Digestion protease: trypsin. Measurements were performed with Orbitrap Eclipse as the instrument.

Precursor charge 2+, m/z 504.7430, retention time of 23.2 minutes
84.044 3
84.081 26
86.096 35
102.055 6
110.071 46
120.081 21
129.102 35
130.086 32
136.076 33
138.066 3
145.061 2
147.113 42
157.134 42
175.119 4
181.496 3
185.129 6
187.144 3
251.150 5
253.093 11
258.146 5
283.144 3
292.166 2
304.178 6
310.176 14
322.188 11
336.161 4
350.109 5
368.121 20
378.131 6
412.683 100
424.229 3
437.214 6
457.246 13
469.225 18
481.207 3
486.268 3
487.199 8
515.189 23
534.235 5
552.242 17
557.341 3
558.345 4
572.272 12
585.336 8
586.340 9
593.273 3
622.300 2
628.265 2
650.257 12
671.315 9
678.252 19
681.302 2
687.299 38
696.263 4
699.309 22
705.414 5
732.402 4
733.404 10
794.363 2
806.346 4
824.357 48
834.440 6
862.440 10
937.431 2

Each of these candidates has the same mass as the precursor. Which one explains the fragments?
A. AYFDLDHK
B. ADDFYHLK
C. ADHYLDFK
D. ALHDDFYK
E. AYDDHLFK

Final answer: D, ALHDDFYK.

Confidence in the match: firm, 99%
Labelled peaks:
84.081	immonium K-NH3
86.096	immonium L/I
110.071	immonium H
120.081	immonium F
129.102	y1-H2O
130.086	y1-NH3
136.076	immonium Y
147.113	y1
157.134	a2
185.129	b2
251.150	internal-LH
253.093	internal-HD
292.166	y2-H2O
304.178	b3-H2O
310.176	y2
322.188	b3
368.121	internal-HDD
378.131	internal-DDF
412.683	y6^2
437.214	b4
457.246	y3
469.225	y7^2
481.207	internal-LHDD
515.189	internal-HDDF
534.235	b5-H2O
552.242	b5
572.272	y4
671.315	a6
681.302	b6-H2O
687.299	y5
699.309	b6
806.346	y6-H2O
824.357	y6